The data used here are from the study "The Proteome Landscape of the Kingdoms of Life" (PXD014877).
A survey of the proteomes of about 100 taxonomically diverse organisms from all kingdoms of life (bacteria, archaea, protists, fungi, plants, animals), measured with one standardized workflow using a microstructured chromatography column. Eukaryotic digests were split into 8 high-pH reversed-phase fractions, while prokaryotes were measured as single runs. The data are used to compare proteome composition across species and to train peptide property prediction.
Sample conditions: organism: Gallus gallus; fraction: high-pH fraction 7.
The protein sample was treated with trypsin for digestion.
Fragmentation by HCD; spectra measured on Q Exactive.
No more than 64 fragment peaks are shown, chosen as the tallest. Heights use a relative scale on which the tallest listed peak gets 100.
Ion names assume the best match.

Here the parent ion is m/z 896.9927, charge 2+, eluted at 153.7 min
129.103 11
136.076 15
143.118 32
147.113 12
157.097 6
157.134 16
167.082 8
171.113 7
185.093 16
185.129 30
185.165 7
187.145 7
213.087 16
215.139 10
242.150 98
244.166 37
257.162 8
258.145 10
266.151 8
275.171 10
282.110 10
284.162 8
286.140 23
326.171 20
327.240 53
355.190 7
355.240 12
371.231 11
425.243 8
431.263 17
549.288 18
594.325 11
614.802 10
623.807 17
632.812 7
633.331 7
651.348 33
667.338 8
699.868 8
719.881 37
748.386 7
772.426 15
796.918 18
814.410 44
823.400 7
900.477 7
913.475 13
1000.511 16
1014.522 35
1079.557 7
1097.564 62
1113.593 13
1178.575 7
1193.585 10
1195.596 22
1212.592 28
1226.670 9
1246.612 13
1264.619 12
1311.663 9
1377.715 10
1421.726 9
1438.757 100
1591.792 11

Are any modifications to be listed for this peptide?
Nope.

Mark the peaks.
y1 +K = 147.113 | y2 +P = 244.166 | y7 = 772.426 | y8 +Q = 900.477 | y9 +N = 1014.522 | y10 +V = 1113.593 | y11 +L = 1226.670 | y13 +PD = 1438.757 | y13++ = 719.881 | b2 +AL = 185.129 | b3 +G = 242.150 | y1-H2O = 129.103 | y13-NH3 = 1421.726 | a2 = 157.134 | internal-IPD = 326.171 | internal-PDLV = 425.243 | internal-PDLVNQ = 667.338

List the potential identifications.
ALGIPDLVNQGQTLEPK
Conf.: 0.99

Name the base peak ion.
The m/z 1438.757 peak is y13, meaning the last 13 residues (PDLVNQGQTLEPK), charge 1+.

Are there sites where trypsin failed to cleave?
No missed cleavages.